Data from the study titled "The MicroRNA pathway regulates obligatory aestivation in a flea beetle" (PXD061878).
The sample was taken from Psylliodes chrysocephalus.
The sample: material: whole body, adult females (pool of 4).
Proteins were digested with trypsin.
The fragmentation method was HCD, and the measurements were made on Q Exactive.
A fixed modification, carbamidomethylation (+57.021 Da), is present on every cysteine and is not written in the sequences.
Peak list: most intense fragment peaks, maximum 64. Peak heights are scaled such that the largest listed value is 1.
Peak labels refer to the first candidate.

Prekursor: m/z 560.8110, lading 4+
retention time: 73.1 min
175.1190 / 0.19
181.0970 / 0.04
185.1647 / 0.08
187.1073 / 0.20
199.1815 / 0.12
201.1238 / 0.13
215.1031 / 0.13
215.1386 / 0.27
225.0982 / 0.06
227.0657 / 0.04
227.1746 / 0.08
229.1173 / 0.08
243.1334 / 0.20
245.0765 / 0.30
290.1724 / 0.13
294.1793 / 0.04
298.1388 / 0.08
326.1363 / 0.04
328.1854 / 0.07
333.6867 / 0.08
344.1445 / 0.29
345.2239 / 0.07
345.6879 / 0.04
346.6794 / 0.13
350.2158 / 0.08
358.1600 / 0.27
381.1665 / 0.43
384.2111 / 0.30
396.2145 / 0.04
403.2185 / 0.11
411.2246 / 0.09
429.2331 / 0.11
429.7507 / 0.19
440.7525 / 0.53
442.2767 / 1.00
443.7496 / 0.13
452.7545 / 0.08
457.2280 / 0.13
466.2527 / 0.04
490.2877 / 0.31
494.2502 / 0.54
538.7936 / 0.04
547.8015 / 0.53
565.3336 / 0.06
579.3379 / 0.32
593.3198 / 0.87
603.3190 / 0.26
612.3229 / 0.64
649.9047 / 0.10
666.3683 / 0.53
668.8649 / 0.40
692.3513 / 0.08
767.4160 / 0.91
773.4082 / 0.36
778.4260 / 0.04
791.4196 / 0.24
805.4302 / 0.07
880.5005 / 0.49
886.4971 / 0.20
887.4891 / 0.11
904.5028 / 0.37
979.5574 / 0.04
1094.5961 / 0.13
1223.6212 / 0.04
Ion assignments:
  175.1190 y1
  345.2239 y3
  442.2767 y4
  579.3379 y5
  290.1724 y5²⁺
  666.3683 y6
  333.6867 y6²⁺
  767.4160 y7
  384.2111 y7²⁺
  880.5005 y8
  440.7525 y8²⁺
  490.2877 y9²⁺
  1094.5961 y10
  547.8015 y10²⁺
  612.3229 y11²⁺
  668.8649 y12²⁺
  381.1665 b3
  494.2502 b4
  593.3198 b5
  345.6879 b6²⁺
  791.4196 b7
  396.2145 b7²⁺
  904.5028 b8
  452.7545 b8²⁺
  538.7936 y10-H2O²⁺
  603.3190 y11-H2O²⁺
  773.4082 b7-H2O
  886.4971 b8-H2O
  443.7496 b8-H2O²⁺
  466.2527 a4
  187.1073 int DV-CO
  199.1815 int II-CO
  215.1031 int DV
  215.1386 int TI
  225.0982 int SH
  227.0657 int ED-H2O
  227.1746 int II
  243.1334 int IE
  245.0765 int ED
  326.1363 int EDV-H2O
  328.1854 int DVL
  344.1445 int EDV
  350.2158 int HIV
  358.1600 int IED
  429.2331 int DVLT
  457.2280 int IEDV
Peptide candidates:
* GWHIVPTIIEDVLTSHPAVR (high)
PTMs: none
Elemental formula: C103H162N28O28
Precursor mass error: +1.6 ppm
Share of listed intensity explained: 89%
Bond coverage: 16 of 19
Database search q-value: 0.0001
From protein: Luciferin 4-monooxygenase (PSYICH_LOCUS6318, A0A9P0GC16)
Taxon: Psylliodes chrysocephalus